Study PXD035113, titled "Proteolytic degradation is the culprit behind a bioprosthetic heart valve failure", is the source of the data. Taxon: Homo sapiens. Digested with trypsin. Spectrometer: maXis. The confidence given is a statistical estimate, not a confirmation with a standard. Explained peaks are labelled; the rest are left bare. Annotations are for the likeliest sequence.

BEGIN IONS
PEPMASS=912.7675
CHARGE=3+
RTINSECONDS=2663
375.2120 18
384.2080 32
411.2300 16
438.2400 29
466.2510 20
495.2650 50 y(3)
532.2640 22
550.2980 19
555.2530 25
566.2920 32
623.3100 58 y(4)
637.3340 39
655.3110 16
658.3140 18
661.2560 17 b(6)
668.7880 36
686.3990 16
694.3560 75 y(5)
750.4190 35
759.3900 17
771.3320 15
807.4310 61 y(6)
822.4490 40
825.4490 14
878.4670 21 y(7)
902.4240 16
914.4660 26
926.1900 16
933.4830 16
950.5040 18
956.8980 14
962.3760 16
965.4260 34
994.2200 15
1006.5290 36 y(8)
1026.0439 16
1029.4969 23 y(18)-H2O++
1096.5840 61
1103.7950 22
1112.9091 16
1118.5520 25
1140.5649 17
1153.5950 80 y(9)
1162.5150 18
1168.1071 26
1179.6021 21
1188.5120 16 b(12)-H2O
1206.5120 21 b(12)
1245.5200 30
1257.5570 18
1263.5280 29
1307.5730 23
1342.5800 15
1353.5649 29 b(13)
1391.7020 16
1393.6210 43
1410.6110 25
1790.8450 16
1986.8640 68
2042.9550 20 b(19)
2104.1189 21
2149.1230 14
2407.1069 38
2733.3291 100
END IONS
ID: YYGGGYGSTQATFMVFQALAQYQK(+57.02) 25%
Observed mass: 2735.281 Da